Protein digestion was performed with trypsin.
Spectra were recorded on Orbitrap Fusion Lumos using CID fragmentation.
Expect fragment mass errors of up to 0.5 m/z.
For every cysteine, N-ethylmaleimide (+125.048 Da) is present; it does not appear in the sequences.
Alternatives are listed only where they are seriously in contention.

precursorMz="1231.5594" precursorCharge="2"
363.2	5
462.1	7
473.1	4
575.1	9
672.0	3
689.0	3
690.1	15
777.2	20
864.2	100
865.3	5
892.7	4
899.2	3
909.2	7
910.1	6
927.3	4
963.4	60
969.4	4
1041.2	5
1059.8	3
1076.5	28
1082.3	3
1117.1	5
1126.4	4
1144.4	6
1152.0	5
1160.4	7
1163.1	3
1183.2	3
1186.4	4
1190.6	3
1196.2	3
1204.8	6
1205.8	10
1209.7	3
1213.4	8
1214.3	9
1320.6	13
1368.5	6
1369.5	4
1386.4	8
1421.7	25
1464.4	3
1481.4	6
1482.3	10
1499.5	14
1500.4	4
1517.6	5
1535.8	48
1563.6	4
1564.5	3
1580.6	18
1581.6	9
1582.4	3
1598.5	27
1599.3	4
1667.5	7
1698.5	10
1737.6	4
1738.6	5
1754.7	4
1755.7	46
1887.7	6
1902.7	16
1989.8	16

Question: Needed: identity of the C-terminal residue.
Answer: R, that is, arginine.

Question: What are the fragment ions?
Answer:
- y3, 363.2
- y4, 462.1
- y5, 575.1
- y7, 777.2
- y8, 864.2
- y9, 963.4
- y10, 1076.5
- y11, 1205.8
- y12, 1320.6
- y13, 1421.7
- y14, 1535.8
- y15, 1698.5
- y16, 1755.7
- y17, 1902.7
- y18, 1989.8
- y19²⁺, 1059.8
- y20²⁺, 1117.1
- y21²⁺, 1160.4
- y22²⁺, 1196.2
- b5, 473.1
- b9, 927.3
- b10, 1041.2
- b13, 1386.4
- b14, 1499.5
- b15, 1598.5
- b18, 1887.7
- y14-H2O, 1517.6
- y16-H2O, 1737.6
- y16-NH3, 1738.6
- b7-H2O, 689.0
- b9-H2O, 909.2
- b13-H2O, 1368.5
- b14-H2O, 1481.4
- b14-NH3, 1482.3
- b15-H2O, 1580.6
- b16-H2O, 1667.5
- b17-H2O, 1754.7
- a9, 899.2
- y6 or b7-NH3, 690.1
- y8 isotope, 865.3
- b14 isotope, 1500.4

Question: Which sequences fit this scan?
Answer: AASNESFGYNTDEIVSSDIVGMR
Match confidence: secure, 99%

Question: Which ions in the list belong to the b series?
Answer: b5, b9, b10, b13, b14, b15 and b18.